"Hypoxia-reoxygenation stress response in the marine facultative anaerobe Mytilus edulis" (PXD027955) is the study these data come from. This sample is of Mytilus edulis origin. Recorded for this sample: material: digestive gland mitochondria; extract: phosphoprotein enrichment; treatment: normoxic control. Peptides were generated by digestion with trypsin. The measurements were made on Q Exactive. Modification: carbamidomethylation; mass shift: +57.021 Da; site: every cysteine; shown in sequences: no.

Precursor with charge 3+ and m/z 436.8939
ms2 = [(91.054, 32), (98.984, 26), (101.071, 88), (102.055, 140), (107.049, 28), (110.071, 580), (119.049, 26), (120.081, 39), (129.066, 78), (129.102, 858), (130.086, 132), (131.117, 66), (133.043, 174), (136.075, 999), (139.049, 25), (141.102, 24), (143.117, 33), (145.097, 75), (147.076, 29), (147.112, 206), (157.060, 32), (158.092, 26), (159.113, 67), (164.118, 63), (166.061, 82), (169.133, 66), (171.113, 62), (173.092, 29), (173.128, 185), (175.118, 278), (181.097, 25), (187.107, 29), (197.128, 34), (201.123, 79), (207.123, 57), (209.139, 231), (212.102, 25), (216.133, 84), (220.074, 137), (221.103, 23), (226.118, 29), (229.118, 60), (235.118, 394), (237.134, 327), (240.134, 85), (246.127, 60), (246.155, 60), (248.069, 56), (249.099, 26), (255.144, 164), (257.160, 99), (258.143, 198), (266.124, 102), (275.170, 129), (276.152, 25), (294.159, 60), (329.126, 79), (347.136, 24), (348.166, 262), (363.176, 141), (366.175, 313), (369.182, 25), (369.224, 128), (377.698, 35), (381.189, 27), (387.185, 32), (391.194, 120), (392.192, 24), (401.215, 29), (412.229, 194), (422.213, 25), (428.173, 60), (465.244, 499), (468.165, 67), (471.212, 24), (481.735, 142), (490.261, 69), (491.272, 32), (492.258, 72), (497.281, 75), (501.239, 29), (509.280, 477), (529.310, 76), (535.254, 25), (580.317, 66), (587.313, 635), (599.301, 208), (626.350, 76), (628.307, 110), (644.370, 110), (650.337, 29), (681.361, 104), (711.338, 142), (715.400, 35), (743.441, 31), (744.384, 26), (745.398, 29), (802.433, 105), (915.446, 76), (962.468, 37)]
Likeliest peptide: HVEVYTAPHQK
Certainty: very strong, 99%
PTMs: none
Calculated monoisotopic mass: 1307.6622 Da
Share of listed intensity explained: 61%
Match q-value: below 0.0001
Protein: Vesicle-fusing ATPase (MEDL_66060, A0A8S3VEG0)
Taxon: Mytilus edulis
Peak identities: 101.071 (Imm-Q); 102.055 (Imm-E); 110.071 (Imm-H); 129.102 (y1-18); 130.086 (y1-17); 136.075 (Imm-Y); 145.097 (int TA-28); 147.112 (y1); 173.092 (int TA); 201.123 (int VE-28); 207.123 (int PH-28); 209.139 (a2); 229.118 (int VE); 235.118 (int PH); 237.134 (b2); 255.144 (y4^2); 257.160 (y2-18); 258.143 (y2-17); 266.124 (int HQ); 275.170 (y2); 348.166 (b3-18); 363.176 (int PHQ); 366.175 (b3); 412.229 (y3); 465.244 (b4); 491.272 (y4-18); 492.258 (y4-17); 509.280 (y4); 580.317 (y5); 628.307 (b5); 681.361 (y6); 711.338 (b6-18)